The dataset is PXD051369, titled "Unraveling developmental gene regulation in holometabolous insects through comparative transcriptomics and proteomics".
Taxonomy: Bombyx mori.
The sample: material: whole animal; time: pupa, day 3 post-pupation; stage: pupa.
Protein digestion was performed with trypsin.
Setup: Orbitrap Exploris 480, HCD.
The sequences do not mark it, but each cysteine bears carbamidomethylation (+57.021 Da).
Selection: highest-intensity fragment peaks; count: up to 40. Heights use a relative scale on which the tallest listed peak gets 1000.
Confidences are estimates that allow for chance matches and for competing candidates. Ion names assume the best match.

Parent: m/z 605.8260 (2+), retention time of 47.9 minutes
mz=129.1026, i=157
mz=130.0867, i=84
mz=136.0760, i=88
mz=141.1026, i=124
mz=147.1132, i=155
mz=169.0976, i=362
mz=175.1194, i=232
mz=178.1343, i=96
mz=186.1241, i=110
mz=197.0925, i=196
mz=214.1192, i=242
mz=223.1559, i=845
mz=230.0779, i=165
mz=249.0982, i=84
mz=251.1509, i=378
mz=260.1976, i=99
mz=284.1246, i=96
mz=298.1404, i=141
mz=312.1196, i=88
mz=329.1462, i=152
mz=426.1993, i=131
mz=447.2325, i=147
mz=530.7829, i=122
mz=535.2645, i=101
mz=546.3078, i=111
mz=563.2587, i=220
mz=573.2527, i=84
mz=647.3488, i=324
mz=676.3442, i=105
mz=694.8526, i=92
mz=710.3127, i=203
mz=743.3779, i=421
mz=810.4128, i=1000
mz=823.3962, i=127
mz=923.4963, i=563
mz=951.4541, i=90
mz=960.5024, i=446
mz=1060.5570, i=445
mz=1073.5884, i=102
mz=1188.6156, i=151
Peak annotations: y1 +K 147.1132; y2 +L 260.1976; y9 960.5024; y10 +I 1073.5884; b2 +HI 251.1509; b7 710.3127; b8 +L 823.3962; b9 +Q 951.4541; y1-H2O 129.1026; y1-NH3 130.0867; a2 223.1559
Top hit: HISGDEALQLK
Match confidence: almost certain
Modified residues: none
Elemental formula: C52H87N15O18
Mass error: +1.7 ppm
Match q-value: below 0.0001
Neutral mass: 1209.637 Da
Order not shown by the fragments: S3-A7
Likely also present: VNDPAEQHIYTVNSAR (3+), giving y1 175.1194; b2 214.1192; b3 329.1462; b4 426.1993; y4 447.2325; y6 647.3488; y7 810.4128; y8 923.4963; y9 1060.5570; y10 1188.6156